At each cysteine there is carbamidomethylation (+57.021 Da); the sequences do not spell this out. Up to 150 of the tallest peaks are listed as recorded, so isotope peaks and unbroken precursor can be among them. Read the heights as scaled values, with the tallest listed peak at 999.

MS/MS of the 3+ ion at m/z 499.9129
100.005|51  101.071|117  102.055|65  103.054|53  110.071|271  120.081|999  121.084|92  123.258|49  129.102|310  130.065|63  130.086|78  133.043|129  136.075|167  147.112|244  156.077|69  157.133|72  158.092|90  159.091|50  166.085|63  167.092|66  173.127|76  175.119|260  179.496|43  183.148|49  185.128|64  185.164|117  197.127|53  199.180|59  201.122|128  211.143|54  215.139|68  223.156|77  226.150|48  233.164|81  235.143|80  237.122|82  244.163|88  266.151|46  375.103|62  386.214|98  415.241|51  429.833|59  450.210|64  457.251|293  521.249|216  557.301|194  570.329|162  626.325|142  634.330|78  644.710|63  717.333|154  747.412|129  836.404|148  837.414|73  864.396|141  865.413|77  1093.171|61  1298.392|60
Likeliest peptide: RLGTECFLAQM[Oxidation]R
Confidence: very strong
Error: -4.0 ppm | Explained intensity: 49% | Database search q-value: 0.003 | Source protein: Centromere/kinetochore protein zw10 homolog (ZW10, O43264) | Location: 583-594 | Protein's organism: Homo sapiens
Assignments: 175.119 (y1); 450.210 (y3); 521.249 (y4); 634.330 (y5); 557.301 (b5); 717.333 (b6); 864.396 (b7); 158.092 (y1-NH3); 386.214 (y3-CH4SO); 457.251 (y4-CH4SO); 570.329 (y5-CH4SO); 836.404 (a7); 101.071 (imm. Q); 102.055 (imm. E); 120.081 (imm. F); 133.043 (imm. C(cam)); 121.084 (imm. F 13C); 837.414 (a7 13C)

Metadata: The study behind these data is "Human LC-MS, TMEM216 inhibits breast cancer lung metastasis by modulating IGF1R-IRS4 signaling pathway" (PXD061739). Species of origin: Homo sapiens. The study examines how TMEM216 restrains breast cancer lung metastasis through IGF1R-IRS4 signaling. To find TMEM216-associated proteins, Flag-tagged TMEM216 was expressed in 293FT cells, affinity-purified, and the eluate was resolved by SDS-PAGE and analyzed by mass spectrometry. Only a single run is deposited. Sample details: strain: 293FT; material: cells; genotype: Flag-TMEM216 expression; treatment: Flag pull-down, bait TMEM216; extract: anti-Flag affinity eluate, SDS-PAGE gel band. The digesting enzyme was trypsin. Mass spectrometer: Q Exactive. Fragmentation method: HCD.